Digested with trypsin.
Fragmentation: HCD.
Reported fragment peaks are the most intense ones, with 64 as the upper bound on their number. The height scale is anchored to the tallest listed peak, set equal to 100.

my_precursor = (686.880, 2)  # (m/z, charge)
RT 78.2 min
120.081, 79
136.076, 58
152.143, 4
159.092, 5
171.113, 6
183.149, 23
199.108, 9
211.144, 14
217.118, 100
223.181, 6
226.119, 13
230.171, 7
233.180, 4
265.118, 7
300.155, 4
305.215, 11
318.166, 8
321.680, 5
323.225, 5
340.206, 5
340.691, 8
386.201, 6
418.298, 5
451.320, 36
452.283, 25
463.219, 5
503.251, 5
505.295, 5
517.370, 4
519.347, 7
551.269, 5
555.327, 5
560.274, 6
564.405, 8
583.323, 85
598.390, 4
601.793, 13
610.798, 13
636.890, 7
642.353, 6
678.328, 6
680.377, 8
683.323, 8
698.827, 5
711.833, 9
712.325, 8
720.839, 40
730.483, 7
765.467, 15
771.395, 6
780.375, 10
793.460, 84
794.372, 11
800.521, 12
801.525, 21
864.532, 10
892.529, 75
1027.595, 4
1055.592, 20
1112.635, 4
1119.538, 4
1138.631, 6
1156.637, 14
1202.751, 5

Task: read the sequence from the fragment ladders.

The precursor is at m/z 686.880, its charge is 2+, and its neutral mass is 1371.745 Da.

b ions in order from the N-terminus, measured from a proton (1.007):
b1 452.283: +451.276 = F with the terminal +304.21
b2 583.323: +131.040 = M
b3 680.377: +97.054 = P
b4 793.460: +113.083 = L/I
b5 892.529: +99.069 = V
b6 1055.592: +163.063 = Y
b7 1156.637: +101.045 = T
MH+ - H2O - last b ion: 198.11 = a gap that fits P + T (order open)

What the steps support is (+304.21)-FMPLVYT{198.11}; they leave the rest open. Leu and Ile weigh the same, so both are written L.

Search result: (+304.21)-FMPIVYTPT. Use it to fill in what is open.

Gap 198.11 -> PT (198.100)
Whole peptide: calculated 1371.743 Da, measured 1371.745.

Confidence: very strong
Labelled peaks: 120.081 F immonium; 136.076 Y immonium; 183.149 int(PI-CO); 199.108 y(2)-H2O; 211.144 int(PI); 217.118 y(2); 265.118 int(YT); 300.155 y(3)-H2O; 305.215 whole tag; 318.166 y(3); 452.283 b(1); 463.219 y(4)-H2O; 555.327 a(2); 583.323 b(2); 680.377 b(3); 765.467 a(4); 793.460 b(4); 864.532 a(5); 892.529 b(5); 1027.595 a(6); 1055.592 b(6); 1138.631 b(7)-H2O; 1156.637 b(7)